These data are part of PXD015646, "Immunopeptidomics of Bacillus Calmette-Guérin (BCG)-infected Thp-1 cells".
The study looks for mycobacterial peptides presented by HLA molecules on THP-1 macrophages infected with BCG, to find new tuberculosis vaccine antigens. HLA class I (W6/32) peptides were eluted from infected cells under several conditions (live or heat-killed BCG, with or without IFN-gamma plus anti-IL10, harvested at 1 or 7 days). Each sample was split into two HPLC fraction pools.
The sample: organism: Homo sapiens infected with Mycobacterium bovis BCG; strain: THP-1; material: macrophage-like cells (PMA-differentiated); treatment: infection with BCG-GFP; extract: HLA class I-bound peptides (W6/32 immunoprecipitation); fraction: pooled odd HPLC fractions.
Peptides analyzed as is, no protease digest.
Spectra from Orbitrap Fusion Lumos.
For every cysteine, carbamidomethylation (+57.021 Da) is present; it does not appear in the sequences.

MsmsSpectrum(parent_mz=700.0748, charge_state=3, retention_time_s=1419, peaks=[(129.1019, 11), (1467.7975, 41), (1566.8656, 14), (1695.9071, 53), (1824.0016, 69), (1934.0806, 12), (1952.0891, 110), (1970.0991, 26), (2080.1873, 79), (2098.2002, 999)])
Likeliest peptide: IRAKRAKEAAEQDVEKKK (very likely)
Modifications: none; Formula: C89H160N30O28; Calculated mass: 2097.2018 Da; Matched intensity: 93%; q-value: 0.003; Source protein: Large ribosomal subunit protein eL13 (RPL13, P26373); Residues: 194-211; Observed mass: 2097.203 Da; Residues the ladder does not order: I1-D13
Peak labels: b13 (1467.7975); b14 (1566.8656); b15 (1695.9071); b16 (1824.0016); b17 (1952.0891); y1-H2O (129.1019); b17-H2O (1934.0806); precursor (2098.2002)